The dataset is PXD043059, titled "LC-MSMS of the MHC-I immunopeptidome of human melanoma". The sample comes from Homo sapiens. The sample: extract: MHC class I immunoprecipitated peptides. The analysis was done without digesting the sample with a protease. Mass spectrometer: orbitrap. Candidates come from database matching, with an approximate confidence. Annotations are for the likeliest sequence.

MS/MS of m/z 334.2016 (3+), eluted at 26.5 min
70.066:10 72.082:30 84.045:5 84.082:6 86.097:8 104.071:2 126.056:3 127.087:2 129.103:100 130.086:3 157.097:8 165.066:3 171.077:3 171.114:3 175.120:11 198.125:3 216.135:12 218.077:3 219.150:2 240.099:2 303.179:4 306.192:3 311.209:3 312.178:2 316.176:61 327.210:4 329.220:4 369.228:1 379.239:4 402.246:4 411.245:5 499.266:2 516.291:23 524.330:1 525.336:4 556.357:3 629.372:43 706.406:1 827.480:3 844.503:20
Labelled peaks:
y1 +R: 175.120
y2 +Q: 303.179
y3 +V: 402.246
y4 +N: 516.291
y5 +I: 629.372
y6(2+) +K: 379.239
y7 +S: 844.503
b2 +GV: 157.097
y4-NH3: 499.266
y7-NH3: 827.480
a2: 129.103
a3: 216.135
int. SKI-H2O: 311.209
int. SKI: 329.220
imm V: 72.082
imm Q-NH3: 84.045
imm K-NH3: 84.082
imm L/I: 86.097
Best candidate: GVSKINVQR
Match confidence: 99%
Modifications: none; Monoisotopic mass: 999.5825 Da; Intensity explained: 70%; Cleavages seen: 7 of 8; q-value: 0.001; Protein's organism: Homo sapiens